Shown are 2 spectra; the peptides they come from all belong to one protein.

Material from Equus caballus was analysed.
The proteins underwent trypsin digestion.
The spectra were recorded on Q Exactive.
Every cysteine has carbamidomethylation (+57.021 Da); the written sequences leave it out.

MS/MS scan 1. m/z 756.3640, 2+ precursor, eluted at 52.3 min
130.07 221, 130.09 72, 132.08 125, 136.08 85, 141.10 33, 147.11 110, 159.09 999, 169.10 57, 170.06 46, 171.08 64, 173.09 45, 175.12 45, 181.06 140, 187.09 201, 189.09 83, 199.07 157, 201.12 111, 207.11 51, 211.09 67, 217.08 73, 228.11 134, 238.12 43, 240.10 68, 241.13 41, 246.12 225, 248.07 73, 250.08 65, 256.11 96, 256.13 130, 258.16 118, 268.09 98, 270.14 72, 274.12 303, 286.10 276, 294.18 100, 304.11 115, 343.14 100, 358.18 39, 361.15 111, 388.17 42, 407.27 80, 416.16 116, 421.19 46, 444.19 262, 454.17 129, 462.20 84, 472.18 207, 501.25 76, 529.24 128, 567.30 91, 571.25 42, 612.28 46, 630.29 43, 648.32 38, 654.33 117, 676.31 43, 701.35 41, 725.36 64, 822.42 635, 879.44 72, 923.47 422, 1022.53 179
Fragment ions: y1 +K at 147.11 | y2 +F at 294.18 | y3 +L at 407.27 | y4 +C at 567.30 | y5 +S at 654.33 | y6 +A at 725.36 | y7 +P at 822.42 | y8 +T at 923.47 | y9 +V at 1022.53 | b2 +ES at 217.08 | b3 +S at 304.11 | y1-NH3 at 130.09 | b2-H2O at 199.07 | b3-H2O at 286.10 | b4-H2O at 472.18 | b5-H2O at 571.25 | a2 at 189.09 | PA-CO internal at 141.10 | PA internal at 169.10 | VT internal at 201.12 | PAS-H2O internal at 238.12 | SW-CO internal at 246.12 | SC internal at 248.07 | SW-H2O internal at 256.11 | PAS internal at 256.13 | TPA internal at 270.14 | SW internal at 274.12 | SSW-H2O internal at 343.14 | SSW internal at 361.15 | PASC internal at 416.16 | CLF internal at 421.19 | PASCL internal at 529.24 | PASCLF internal at 676.31 | Imm-W at 159.09
Peptide matches:
* ESSWVTPASCLFK: 0.99

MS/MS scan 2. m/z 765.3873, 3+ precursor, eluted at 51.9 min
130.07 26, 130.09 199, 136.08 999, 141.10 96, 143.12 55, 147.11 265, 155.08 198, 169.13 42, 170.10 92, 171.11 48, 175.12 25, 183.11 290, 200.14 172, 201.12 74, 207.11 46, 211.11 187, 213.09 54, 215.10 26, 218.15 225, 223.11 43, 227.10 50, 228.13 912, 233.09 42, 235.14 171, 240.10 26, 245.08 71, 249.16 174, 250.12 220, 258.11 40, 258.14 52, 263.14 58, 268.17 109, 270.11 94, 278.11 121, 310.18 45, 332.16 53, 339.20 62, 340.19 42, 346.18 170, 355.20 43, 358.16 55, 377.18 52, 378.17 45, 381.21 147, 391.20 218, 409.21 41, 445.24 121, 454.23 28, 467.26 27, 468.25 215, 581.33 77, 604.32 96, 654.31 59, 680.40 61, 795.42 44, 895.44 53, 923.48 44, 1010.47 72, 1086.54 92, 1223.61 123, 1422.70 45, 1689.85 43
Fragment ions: y1 +K at 147.11 | y2 +A at 218.15 | y3 +Y at 381.21 | y4 +S at 468.25 | y5 +L at 581.33 | y6 +V at 680.40 | y7 +D at 795.42 | y8 +Q at 923.48 | y9 +Y at 1086.54 | y10 +H at 1223.61 | y12 +AQ at 1422.70 | y15 +PGL at 1689.85 | b2 +IN at 228.13 | b3 +Y at 391.20 | y1-NH3 at 130.09 | y2-NH3 at 201.12 | b2-NH3 at 211.11 | a2 at 200.14 | GL-CO internal at 143.12 | PG internal at 155.08 | GL internal at 171.11 | DP internal at 213.09 | VD internal at 215.10 | YV-CO internal at 235.14 | NY-CO internal at 250.12 | YV internal at 263.14 | PGL internal at 268.17 | DPG internal at 270.11 | NY internal at 278.11 | PGLA internal at 339.20 | NYV internal at 377.18 | YVD internal at 378.17 | PGLAQ internal at 467.26 | PGLAQH internal at 604.32 | Imm-Y at 136.08
Peptide matches:
* INYVDPGLAQHYQDVLSYAK: 0.99

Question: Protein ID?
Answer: IQ motif containing GTPase activating protein 2 (IQGAP2, F6V6L8).